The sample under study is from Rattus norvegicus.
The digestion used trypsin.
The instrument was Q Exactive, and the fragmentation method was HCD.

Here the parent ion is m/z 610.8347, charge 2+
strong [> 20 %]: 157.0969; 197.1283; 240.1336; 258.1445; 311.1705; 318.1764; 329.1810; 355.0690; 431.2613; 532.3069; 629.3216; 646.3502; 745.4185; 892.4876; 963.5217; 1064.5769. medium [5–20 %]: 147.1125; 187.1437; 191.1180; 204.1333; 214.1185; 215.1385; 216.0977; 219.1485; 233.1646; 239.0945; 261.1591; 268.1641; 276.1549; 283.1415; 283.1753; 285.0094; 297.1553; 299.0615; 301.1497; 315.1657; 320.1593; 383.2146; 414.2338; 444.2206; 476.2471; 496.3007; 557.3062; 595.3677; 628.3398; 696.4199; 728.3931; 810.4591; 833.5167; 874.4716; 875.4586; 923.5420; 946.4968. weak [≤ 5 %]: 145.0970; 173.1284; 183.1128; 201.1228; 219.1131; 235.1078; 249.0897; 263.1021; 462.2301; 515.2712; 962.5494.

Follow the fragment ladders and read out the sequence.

Precursor record: m/z 610.8347 | charge 2+ | neutral mass 1219.655 Da.

y series, read from the C-terminus, starting from water plus a proton (19.018):
y1 147.1125: +128.0947 = K
y2 204.1333: +57.0208 = G
y3 318.1764: +114.0431 = N
y4 431.2613: +113.0849 = L/I
y5 532.3069: +101.0456 = T
y6 646.3502: +114.0433 = N
y7 745.4185: +99.0683 = V
y8 892.4876: +147.0691 = F
y9 963.5217: +71.0341 = A
y10 1064.5769: +101.0552 = T
Whole peptide (MH+) minus the last y ion: 156.09 = possibly R, or G + V (order not shown)

Stepping through the b ions from the N-terminus, beginning from a proton (1.007):
b 157.0969: +156.0896 = possibly R, or G + V (order not shown)
b 258.1445: +101.0476 = T
b 329.1810: +71.0365 = A
b 476.2471: +147.0661 = F

From these steps alone: [gap 156.0896]TAFVNTLNGK. L = Leu or Ile.

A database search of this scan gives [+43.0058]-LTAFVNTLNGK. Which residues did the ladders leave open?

156.0896 = [+43.0058]-L (calculated 156.090)
The whole peptide comes to 1219.656 Da, against 1219.655 measured.

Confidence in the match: fairly confident, 90%
Peak assignments: b2-18 at 240.1336, b3-18 at 311.1705, y8 at 892.4876, y6 at 646.3502, y7 at 745.4185, b1 at 157.0969, y3 at 318.1764, b3 at 329.1810, b2 at 258.1445, y9 at 963.5217, y5 at 532.3069, y10 at 1064.5769, int TL-18 at 197.1283, y6-17 at 629.3216, y4 at 431.2613, y2 at 204.1333, int TL at 215.1385, y3-17 at 301.1497, b4 at 476.2471, y8-17 at 875.4586, y6-18 at 628.3398, y8-18 at 874.4716, int TAF at 320.1593, int NT at 216.0977, y6-17(2+) at 315.1657, y1 at 147.1125, y7-17 at 728.3931, int VN at 214.1185, int TL-28 at 187.1437, y4-17 at 414.2338, y9-17 at 946.4968, b5-18 at 557.3062, int AF-28 at 191.1180, int AF at 219.1131, int FVNT at 462.2301